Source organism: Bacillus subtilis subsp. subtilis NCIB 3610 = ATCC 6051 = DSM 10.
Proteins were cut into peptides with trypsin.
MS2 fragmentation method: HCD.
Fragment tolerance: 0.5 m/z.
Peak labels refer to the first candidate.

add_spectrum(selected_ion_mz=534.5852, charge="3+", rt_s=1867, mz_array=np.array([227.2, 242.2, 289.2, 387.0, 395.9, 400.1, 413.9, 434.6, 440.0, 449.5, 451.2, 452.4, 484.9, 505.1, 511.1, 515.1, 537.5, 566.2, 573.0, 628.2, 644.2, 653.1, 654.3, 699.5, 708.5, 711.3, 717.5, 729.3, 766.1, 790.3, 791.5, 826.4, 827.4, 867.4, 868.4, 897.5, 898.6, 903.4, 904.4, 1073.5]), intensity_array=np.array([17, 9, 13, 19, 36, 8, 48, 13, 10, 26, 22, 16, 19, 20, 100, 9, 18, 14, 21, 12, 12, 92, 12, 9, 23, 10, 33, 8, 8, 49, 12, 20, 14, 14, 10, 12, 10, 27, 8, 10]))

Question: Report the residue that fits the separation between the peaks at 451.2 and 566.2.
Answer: The distance between the peaks is 115.0, which fits the residue mass of aspartate (D), 115.0.

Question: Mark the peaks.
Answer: y3 +FER (451.2) | y4 +D (566.2) | y6 +HS (790.3) | y6 2+ (395.9) | y7 +I (903.4) | y9 +GI (1073.5) | y9 2+ (537.5) | y10 2+ +A (573.0) | y12 2+ +EC(+57.02) (717.5) | y13 2+ +P (766.1) | y13 3+ or b5-H2O (511.1) | y5 or y11 2+ (653.1) | y6 iso1 (791.5) | y7 iso1 (904.4)

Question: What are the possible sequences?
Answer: APEC(+57.02)AGIIHSDFER (prob. 99%)

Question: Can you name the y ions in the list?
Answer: y3, y4, y6, y7, y9, y10, y12 and y13.

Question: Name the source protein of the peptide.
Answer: Ribosome-binding ATPase YchF (ychF, P37518), residues 304 to 317.

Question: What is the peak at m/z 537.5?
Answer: The peak at m/z 537.5 is the ion y9 2+, which here means the last 9 residues (GIIHSDFER), charge 2+.